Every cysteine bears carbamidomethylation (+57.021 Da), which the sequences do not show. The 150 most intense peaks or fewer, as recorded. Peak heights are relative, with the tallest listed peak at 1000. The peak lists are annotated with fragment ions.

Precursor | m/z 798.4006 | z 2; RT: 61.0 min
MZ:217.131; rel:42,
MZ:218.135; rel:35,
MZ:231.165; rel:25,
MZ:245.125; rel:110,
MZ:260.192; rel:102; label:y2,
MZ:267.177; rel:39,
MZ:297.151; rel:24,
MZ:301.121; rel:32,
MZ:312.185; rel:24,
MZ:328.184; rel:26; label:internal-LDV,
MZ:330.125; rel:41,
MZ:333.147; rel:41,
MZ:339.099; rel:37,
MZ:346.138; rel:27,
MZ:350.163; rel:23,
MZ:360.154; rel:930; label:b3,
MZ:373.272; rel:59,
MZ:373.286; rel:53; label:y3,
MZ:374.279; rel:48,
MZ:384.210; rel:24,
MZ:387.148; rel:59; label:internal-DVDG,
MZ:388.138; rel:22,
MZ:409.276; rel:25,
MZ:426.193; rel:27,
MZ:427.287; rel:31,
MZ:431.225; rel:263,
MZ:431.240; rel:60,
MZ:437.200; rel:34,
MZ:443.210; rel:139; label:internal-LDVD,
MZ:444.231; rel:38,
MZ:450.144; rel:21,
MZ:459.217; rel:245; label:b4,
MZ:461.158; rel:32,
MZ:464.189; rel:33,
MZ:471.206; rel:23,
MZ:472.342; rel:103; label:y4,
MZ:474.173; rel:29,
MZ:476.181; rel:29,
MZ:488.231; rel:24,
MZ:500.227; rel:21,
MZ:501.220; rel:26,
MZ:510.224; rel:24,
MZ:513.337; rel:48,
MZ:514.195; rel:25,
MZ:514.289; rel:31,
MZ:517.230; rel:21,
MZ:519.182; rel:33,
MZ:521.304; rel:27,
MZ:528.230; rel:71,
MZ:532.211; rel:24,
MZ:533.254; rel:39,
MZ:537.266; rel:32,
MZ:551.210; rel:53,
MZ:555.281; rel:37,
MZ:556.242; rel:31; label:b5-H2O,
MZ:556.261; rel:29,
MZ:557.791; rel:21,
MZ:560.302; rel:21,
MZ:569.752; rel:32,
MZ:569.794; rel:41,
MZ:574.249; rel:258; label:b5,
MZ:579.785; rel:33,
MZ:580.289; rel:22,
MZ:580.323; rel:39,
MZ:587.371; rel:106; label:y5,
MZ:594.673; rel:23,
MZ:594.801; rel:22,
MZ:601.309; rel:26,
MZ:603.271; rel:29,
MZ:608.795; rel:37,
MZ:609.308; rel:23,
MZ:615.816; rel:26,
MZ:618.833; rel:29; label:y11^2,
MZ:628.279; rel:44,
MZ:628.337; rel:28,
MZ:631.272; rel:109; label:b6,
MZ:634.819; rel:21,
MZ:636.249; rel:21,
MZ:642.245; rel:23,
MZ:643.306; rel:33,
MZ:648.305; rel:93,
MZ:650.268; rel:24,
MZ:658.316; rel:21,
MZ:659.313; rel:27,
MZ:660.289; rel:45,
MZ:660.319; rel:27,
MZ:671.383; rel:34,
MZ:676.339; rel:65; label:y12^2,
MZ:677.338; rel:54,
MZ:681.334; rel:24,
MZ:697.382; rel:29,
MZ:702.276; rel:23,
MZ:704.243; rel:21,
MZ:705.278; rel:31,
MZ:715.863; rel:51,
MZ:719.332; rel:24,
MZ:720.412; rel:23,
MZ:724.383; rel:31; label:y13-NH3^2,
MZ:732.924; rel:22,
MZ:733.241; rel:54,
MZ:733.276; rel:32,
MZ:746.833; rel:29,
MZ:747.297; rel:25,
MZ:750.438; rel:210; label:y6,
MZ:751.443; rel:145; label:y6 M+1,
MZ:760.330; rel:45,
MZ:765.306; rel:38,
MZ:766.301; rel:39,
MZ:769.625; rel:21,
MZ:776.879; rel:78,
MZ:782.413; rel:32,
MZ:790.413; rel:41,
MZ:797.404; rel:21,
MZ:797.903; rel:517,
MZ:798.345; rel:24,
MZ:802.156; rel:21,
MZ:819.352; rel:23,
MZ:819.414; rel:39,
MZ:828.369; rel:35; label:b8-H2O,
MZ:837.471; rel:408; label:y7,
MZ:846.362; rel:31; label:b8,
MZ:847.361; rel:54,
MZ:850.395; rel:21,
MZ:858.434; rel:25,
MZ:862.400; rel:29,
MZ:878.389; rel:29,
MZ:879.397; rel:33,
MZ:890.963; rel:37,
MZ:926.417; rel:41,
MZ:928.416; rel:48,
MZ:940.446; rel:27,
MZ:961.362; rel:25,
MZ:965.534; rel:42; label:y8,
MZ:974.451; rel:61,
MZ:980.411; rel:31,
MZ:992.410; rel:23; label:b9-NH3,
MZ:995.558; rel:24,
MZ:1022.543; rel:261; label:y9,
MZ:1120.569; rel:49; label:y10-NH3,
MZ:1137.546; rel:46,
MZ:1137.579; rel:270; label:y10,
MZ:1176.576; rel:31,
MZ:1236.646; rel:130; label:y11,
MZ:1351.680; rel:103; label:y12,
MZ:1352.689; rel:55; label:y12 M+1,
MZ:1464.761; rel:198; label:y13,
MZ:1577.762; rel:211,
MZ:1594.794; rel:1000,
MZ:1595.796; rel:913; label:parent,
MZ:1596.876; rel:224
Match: MLDVDGQSYDVLIK, very strong
Mods: none; Elemental formula: C70H114N16O24S; Monoisotopic mass: 1594.7913 Da; Bonds covered: 12 of 13; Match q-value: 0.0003; Measured neutral mass: 1594.787 Da; Cleavage: one end was not made by the enzyme; Residues whose order the peaks leave open: I13-K14

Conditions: Digestion of the proteins employed trypsin.